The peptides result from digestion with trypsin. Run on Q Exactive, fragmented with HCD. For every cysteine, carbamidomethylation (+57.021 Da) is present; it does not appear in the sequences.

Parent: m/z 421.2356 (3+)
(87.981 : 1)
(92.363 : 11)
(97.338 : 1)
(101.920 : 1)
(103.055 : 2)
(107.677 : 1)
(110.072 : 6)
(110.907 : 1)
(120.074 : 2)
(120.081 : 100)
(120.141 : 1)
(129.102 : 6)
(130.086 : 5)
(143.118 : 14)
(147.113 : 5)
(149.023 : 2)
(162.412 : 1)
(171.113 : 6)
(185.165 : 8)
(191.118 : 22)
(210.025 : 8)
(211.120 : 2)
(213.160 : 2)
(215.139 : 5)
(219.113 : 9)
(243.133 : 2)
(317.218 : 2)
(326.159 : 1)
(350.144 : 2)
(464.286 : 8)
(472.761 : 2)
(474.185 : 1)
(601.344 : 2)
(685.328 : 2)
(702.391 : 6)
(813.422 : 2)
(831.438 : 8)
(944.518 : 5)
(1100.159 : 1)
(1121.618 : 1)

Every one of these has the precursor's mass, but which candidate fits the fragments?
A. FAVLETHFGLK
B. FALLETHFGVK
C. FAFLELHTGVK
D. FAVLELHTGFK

A

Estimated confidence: high
Fragment annotation: 147.113 [y_1] | 317.218 [y_3] | 464.286 [y_4] | 601.344 [y_5] | 702.391 [y_6] | 831.438 [y_7] | 944.518 [y_8] | 472.761 [y_8^2] | 219.113 [b_2] | 129.102 [y_1-H2O] | 130.086 [y_1-NH3] | 813.422 [y_7-H2O] | 191.118 [a_2] | 143.118 [internal AV-CO] | 171.113 [internal AV] | 185.165 [internal VL-CO] | 213.160 [internal VL] | 215.139 [internal LE-CO] | 243.133 [internal LE] | 110.072 [imm H] | 120.081 [imm F]